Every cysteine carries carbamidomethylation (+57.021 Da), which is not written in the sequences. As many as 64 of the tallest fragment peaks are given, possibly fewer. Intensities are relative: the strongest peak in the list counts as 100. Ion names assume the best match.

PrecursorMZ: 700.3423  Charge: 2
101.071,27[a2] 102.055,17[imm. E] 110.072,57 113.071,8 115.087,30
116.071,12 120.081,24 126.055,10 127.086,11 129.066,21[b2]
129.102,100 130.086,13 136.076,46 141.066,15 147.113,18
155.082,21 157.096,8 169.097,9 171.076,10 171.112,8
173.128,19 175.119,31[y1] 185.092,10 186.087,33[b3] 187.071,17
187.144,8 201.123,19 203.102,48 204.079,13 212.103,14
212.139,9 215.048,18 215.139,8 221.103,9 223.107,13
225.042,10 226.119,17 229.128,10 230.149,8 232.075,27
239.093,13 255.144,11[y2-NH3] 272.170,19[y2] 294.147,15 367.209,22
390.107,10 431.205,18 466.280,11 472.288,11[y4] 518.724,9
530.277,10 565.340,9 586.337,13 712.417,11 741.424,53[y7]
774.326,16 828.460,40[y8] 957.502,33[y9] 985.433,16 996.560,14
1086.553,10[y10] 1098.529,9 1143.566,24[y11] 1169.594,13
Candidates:
- GAGAGEESPATSLPR - 0.99
Theoretical neutral mass: 1398.6739 Da; Mass error: -2.8 ppm; Explained intensity: 27%; From protein: Membrane-associated progesterone receptor component 2 (PGRMC2, O15173); Organism: Homo sapiens; Observed mass: 1398.670 Da; Order not shown by the fragments: G1-A2, P9-T11, S12-L13

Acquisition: Species: Homo sapiens. Sample conditions: material: peripheral blood mononuclear cells; treatment: inflammatory stimulation plus dexamethasone; extract: cytoplasmic proteins. Acquired with HCD fragmentation.